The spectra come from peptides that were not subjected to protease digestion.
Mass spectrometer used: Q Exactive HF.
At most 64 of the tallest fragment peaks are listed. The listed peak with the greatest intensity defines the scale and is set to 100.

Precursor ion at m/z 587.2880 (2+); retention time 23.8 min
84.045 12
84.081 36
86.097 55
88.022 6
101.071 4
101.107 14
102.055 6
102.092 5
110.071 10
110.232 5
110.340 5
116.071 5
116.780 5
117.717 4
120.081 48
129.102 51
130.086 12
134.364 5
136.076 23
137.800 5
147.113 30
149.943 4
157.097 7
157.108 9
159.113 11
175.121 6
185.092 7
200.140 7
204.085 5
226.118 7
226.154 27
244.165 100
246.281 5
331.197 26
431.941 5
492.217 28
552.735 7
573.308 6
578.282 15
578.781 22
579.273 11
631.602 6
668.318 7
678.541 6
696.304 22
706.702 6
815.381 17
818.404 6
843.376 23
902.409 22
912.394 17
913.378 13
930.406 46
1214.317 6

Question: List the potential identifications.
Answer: RGYDGFFSPK, probability 99%

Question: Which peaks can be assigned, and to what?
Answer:
y1 147.11
y2 244.17
y3 331.20
b4 492.22
b6 696.30
b7 843.38
b8 930.41
y1-H2O 129.10
y1-NH3 130.09
y2-H2O 226.15
b8-H2O 912.39
b8-NH3 913.38
a6 668.32
a7 815.38
a8 902.41
p-H2O++ 578.28
int(SP-CO) 157.10
int(SP) 185.09
imm. K-NH3 84.08
imm. K 101.11
imm. F 120.08
imm. Y 136.08

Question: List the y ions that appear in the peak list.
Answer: y1, y2 and y3.